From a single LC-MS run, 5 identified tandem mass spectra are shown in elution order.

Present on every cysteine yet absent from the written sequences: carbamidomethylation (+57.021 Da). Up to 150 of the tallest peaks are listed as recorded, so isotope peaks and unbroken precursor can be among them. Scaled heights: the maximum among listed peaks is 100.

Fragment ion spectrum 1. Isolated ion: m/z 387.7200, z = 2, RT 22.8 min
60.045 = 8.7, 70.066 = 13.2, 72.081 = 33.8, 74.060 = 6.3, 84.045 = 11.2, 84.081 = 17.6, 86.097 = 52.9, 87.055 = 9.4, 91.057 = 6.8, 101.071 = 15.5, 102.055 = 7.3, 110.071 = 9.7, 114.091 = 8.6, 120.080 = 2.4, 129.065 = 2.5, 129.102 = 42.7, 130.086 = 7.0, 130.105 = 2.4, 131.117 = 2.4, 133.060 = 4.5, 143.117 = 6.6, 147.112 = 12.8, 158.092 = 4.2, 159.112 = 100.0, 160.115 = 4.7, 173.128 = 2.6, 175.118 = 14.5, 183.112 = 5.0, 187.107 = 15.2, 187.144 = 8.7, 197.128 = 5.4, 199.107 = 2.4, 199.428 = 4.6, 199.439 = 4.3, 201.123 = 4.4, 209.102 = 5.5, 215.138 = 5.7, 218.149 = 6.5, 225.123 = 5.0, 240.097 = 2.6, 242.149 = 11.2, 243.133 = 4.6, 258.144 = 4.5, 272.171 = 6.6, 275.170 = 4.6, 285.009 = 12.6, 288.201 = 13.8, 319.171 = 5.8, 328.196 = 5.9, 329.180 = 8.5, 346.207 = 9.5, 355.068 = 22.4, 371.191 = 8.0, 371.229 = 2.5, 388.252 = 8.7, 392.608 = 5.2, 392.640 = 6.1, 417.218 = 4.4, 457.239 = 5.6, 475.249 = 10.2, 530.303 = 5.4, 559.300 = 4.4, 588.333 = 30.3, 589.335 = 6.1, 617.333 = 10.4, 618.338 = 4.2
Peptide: SVLEQAK (0.98)
Matched intensity: 63% | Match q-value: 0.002 | Protein: Heat shock 70 kDa protein 4 (HSPA4, E1BBY7)
Explained peaks:
a1+	60.05
immonium V	72.08
immonium E-H2O	84.05
immonium K-NH3	84.08
immonium L/I	86.10
immonium Q	101.07
immonium E	102.06
y1-H2O+	129.10
y1-NH3+	130.09
y1-H2O+ isotope	130.11
y1+	147.11
a2+	159.11
a2+ isotope	160.12
b2+	187.11
y2-NH3+	201.12
int. LE-CO	215.14
y2+	218.15
int. LE-H2O	225.12
int. LE	243.13
y3-H2O+	328.20
y3-NH3+	329.18
y3+	346.21
int. LEQ	371.19
y4-H2O+	457.24
y4+	475.25
y5+	588.33
y5+ isotope	589.34

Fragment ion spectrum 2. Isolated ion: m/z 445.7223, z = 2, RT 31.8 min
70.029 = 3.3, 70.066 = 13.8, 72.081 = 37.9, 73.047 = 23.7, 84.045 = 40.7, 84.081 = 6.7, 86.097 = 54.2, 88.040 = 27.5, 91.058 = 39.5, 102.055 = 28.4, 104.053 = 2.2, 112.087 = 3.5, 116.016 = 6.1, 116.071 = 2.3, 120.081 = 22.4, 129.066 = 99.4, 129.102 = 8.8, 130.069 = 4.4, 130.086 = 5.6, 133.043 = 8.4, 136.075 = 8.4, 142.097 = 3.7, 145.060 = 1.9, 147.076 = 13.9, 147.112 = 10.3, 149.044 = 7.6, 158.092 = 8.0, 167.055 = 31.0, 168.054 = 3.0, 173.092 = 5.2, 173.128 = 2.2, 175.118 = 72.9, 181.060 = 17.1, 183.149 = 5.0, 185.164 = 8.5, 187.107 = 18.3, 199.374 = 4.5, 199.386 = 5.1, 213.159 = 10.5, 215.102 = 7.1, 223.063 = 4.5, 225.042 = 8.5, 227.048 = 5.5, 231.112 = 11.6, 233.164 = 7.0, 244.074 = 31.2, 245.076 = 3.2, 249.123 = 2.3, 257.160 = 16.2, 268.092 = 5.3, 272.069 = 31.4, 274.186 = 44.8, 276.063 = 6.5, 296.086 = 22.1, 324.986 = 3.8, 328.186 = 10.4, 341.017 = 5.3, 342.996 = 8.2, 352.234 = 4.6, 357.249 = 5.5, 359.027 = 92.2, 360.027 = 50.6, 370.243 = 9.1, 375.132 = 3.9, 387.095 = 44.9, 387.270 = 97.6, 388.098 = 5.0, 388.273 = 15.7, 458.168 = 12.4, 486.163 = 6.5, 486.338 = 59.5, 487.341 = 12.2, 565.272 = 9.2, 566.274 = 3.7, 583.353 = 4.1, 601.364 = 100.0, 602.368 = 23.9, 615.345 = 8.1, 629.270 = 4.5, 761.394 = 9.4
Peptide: ECDVLVR (0.99)
Matched intensity: 55% | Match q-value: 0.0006 | Protein: Serine incorporator 3 (SERINC3, A4FUZ5)
Explained peaks:
immonium V	72.08
immonium E-H2O	84.05
immonium L/I	86.10
immonium D	88.04
a1+	102.06
immonium R-NH3	112.09
immonium C(cam)	133.04
y1-NH3+	158.09
y1+	175.12
int. VL-CO	185.16
int. DV-CO	187.11
int. VL	213.16
int. DV	215.10
y2-NH3+	257.16
b2-H2O+	272.07
y2+	274.19
int. CD	276.06
int. DVL	328.19
y3-NH3+	370.24
int. CDV	375.13
b3-H2O+	387.10
y3+	387.27
b3-H2O+ isotope	388.10
y3+ isotope	388.27
b4-H2O+	486.16
y4+	486.34
y4+ isotope	487.34
y5-H2O+	583.35
y5+	601.36
y5+ isotope	602.37
y6+	761.39

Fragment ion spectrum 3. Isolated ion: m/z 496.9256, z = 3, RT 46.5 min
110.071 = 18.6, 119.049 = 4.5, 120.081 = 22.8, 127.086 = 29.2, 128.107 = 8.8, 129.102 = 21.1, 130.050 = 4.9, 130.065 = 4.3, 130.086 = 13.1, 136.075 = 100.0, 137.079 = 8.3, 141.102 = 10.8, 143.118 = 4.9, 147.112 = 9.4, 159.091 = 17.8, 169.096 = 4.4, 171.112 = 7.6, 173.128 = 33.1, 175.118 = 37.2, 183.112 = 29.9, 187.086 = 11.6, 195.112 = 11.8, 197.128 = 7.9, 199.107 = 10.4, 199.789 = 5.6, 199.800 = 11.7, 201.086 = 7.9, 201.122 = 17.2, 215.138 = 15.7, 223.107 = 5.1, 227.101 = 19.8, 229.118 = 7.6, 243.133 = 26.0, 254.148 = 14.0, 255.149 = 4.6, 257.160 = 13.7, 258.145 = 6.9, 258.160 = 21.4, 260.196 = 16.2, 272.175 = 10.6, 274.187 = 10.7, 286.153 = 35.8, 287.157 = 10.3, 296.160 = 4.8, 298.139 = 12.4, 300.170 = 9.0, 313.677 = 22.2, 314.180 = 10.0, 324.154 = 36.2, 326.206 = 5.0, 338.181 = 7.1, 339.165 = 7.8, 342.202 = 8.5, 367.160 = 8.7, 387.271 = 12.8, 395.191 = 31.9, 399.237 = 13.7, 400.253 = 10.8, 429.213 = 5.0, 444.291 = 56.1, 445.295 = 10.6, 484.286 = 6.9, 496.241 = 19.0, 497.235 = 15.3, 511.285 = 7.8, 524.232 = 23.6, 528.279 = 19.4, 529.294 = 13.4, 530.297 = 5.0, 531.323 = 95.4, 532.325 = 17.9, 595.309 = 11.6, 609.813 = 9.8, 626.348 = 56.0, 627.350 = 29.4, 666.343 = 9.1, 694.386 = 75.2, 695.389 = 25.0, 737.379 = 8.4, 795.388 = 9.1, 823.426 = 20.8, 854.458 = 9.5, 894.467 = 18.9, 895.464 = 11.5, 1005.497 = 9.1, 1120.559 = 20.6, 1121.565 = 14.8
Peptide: VTAPPEAEYSGLVR (0.99)
Matched intensity: 57% | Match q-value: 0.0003 | Protein: Integrin alpha-5 (ITGA5, Q27977)
Explained peaks:
immonium Y	136.08
immonium Y isotope	137.08
int. AP-CO	141.10
int. GL-CO	143.12
int. AP	169.10
int. GL	171.11
a2+	173.13
y1+	175.12
b2-H2O+	183.11
int. PP	195.11
int. PE-CO	199.11
int. EA	201.09
b2+	201.12
int. PE	227.10
b3-H2O+	254.15
b3-H2O+ isotope	255.15
y2-NH3+	257.16
int. SGL	258.15
y2+	274.19
int. PEA	298.14
int. PPE	324.15
y3+	387.27
int. APPE	395.19
y4+	444.29
y4+ isotope	445.30
int. PPEAE	524.23
y5+	531.32
y5+ isotope	532.33
b6+	595.31
b7+	666.34
y6+	694.39
y6+ isotope	695.39
b8+	795.39
y7+	823.43
y8+	894.47
y8+ isotope	895.46
y9-H2O+	1005.50
y10+	1120.56
y10+ isotope	1121.57

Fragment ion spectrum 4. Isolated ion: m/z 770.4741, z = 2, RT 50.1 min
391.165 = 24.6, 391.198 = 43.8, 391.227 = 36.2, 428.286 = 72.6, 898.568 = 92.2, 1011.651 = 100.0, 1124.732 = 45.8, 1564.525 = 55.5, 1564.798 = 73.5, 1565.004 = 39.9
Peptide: GSTGLIIGTALKPALK (0.90)
Matched intensity: 53% | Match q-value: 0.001 | Protein: Apolipoprotein F (APOF, A0ABZ3NNH3)
Explained peaks:
y4+	428.29
y9+	898.57
y10+	1011.65
y11+	1124.73

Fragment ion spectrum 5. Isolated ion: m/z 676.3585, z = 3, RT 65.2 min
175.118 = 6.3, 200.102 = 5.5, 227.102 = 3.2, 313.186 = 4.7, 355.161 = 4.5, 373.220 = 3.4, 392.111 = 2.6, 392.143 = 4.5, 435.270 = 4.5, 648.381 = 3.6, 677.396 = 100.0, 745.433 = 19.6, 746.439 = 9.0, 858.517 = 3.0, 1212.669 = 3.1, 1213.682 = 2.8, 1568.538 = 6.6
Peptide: AQLLCTQPEQLPFNVIR (0.90)
Matched intensity: 37% | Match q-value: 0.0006 | Protein: Semaphorin-4A (SEMA4A, Q5EA85)
Explained peaks:
y1+	175.12
b2+	200.10
int. PE	227.10
b3+	313.19
int. QPE	355.16
y6++	373.22
y5+	648.38
y6+	745.43
y6+ isotope	746.44
y7+	858.52
y10+	1212.67
y10+ isotope	1213.68

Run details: Derived from Bos taurus. Cells incubated 12 h in RPMI with 20% EV-depleted FCS; EV isolated from supernatant by ultracentrifugation, trypsin-digested; nanoLC-MS/MS on Q Exactive HF with Ultimate 3000; label-free quantification in Progenesis QI, Mascot search. Sample details: strain: TBL20 (BL20 infected with Theileria annulata Hissar); material: extracellular vesicles from culture supernatant; treatment: Theileria annulata infection; time: 12 hours conditioning; medium: RPMI with 20% EV-depleted fetal calf serum; extract: ultracentrifugation EV pellet, tryptic digest. Digestion protease: trypsin.